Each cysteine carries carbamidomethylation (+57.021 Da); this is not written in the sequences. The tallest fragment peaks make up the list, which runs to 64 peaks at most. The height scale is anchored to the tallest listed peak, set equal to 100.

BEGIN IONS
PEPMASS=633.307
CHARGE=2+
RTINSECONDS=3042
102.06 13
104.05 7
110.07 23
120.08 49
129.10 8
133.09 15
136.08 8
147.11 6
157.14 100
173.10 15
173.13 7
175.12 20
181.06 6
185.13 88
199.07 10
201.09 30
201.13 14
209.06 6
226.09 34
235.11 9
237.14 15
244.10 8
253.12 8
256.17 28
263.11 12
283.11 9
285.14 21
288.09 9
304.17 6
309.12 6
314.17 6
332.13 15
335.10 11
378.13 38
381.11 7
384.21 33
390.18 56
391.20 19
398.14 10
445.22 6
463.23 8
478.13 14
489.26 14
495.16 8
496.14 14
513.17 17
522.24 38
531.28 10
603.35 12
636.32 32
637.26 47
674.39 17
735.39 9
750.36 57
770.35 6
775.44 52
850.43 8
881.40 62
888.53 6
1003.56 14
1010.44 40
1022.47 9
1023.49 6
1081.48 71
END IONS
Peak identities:
175.12 y1
304.17 y2
391.20 y3
522.24 y4
637.26 y5
750.36 y6
881.40 y7
1010.44 y8
1081.48 y9
185.13 b2
256.17 b3
157.14 a2
173.10 int AE-28
201.09 int AE
314.17 int LAE
332.13 int AEM
445.22 int LAEM
102.06 immonium E
104.05 immonium M
Best hit: ALAEMLDMSER (confidence 0.99)
Modified residues: none
Molecular formula: C51H88N14O19S2
Monoisotopic mass: 1264.5792 Da
Intensity explained: 49%
Bond coverage: 9 of 10
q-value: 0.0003
Neutral mass: 1264.599 Da
Residues whose order the peaks leave open: A1-L2
Probably co-isolated: FDDITASLVER (2+), giving b2 263.11, b3 378.13, y5 603.35, y6 674.39, y7 775.44, y8 888.53, y9 1003.56

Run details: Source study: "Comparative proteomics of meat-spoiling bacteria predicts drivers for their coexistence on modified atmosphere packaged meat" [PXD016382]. Sample details: material: bacterial cells; medium: meat simulation medium; time: exponential growth phase. Cleaved with trypsin. Spectra were acquired by HCD fragmentation; the instrument was Q Exactive HF-X.